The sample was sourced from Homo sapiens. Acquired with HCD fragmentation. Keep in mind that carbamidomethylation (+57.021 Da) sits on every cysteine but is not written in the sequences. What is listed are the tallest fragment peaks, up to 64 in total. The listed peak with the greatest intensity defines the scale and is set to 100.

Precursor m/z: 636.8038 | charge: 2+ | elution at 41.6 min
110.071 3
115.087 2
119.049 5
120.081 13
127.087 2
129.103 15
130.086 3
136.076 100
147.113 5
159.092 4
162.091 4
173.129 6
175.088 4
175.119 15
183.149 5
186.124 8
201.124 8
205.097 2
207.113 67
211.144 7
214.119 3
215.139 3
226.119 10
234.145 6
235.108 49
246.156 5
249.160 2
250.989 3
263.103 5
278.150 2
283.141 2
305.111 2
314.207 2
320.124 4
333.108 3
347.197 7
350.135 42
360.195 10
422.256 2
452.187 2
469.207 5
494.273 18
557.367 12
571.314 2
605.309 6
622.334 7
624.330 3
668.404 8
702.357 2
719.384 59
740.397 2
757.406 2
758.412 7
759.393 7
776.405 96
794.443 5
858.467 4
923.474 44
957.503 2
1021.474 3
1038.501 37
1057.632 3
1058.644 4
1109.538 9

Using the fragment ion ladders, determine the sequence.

The precursor is at m/z 636.8038, its charge is 2+, and its neutral mass is 1271.593 Da.

With water plus a proton (19.018) as the starting point, the y ladder from the C-terminus reads:
y1 175.119: +156.101 = R
y2 246.156: +71.037 = A
y4 494.273: +248.117 = a gap consistent with F + T
y5 622.334: +128.061 = Q
y6 719.384: +97.050 = P
y7 776.405: +57.021 = G
y8 923.474: +147.069 = F
y9 1038.501: +115.027 = D
y10 1109.538: +71.037 = A
MH+ minus the last y ion: 163.06 = Y

Series: b; read from: N-terminus; start: a proton (1.007):
b2 235.108: +234.101 = a gap consistent with A + Y, or F + S, or H + P
b3 350.135: +115.027 = D

Combined: YADFGPQ(248.117 Da)AR. These steps give only the mass of each gap.

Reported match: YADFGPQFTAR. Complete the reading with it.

FT weighs 248.116, for the gap of 248.117.
Total: 1271.593 Da calculated, 1271.593 Da from the precursor.

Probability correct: 99%
What each peak is:
175.12  y(1) +R
246.16  y(2) +A
494.27  y(4) +FT
622.33  y(5) +Q
719.38  y(6) +P
360.20  y(6)^2
776.41  y(7) +G
923.47  y(8) +F
1038.50  y(9) +D
1109.54  y(10) +A
235.11  b(2) +YA
350.14  b(3) +D
605.31  y(5)-NH3
702.36  y(6)-NH3
1021.47  y(9)-NH3
207.11  a(2)
205.10  internal FG
226.12  internal PQ
263.10  internal DF
283.14  internal GPQ
320.12  internal DFG
120.08  immonium F
136.08  immonium Y